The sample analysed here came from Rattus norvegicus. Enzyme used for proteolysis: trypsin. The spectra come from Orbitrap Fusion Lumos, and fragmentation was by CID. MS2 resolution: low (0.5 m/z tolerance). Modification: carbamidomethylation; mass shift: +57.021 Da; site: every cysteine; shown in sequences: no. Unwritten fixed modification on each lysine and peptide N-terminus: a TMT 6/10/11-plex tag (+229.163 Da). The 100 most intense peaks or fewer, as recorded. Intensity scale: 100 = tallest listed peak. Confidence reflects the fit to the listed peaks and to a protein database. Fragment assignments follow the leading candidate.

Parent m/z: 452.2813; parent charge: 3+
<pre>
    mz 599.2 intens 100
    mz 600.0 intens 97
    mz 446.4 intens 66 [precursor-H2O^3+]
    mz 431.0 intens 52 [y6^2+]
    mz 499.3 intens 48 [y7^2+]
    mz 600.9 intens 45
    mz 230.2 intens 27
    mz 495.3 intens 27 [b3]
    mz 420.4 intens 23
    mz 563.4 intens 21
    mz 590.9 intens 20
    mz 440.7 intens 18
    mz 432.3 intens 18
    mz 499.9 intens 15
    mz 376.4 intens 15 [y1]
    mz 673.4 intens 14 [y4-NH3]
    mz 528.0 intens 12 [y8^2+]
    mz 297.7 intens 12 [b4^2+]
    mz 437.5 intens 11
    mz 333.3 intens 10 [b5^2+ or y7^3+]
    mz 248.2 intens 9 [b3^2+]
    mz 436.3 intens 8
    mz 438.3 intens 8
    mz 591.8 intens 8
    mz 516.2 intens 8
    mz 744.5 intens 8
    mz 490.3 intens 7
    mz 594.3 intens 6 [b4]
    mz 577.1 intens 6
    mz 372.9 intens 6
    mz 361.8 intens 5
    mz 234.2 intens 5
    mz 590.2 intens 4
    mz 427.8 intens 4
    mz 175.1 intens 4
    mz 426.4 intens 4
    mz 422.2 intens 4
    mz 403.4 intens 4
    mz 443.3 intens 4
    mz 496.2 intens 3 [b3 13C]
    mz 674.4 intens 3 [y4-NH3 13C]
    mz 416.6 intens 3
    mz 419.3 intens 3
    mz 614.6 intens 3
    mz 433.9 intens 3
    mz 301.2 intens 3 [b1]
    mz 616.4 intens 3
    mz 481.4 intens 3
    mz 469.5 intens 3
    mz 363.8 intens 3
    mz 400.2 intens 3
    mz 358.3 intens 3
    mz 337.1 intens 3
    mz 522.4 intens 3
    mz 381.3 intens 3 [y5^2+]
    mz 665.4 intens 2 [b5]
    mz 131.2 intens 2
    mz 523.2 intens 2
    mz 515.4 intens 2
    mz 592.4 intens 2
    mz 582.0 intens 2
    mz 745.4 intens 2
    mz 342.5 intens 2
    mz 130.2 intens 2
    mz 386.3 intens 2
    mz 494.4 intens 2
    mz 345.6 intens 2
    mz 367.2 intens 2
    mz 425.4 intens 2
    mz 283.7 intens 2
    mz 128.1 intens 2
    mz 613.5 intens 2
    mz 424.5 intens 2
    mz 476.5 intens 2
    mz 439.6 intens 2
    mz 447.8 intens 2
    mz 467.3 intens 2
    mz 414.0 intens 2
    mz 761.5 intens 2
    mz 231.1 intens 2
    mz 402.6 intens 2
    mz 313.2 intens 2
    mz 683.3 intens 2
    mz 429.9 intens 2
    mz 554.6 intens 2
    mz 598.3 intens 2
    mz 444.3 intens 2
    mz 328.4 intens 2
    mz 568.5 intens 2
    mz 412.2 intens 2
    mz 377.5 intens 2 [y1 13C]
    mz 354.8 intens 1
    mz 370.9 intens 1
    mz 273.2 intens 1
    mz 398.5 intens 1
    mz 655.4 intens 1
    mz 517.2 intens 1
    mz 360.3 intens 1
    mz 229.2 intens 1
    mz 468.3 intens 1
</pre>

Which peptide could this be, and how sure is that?
AGHVAGTRK - very strong

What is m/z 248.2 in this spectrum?
Peak at m/z 248.2, assigned b3^2+: the first 3 residues (AGH), charge 2+.

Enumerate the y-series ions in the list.
y1, y5, y6, y7 and y8.

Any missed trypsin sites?
1 left uncut: after R8.

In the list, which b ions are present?
b1, b3, b4 and b5.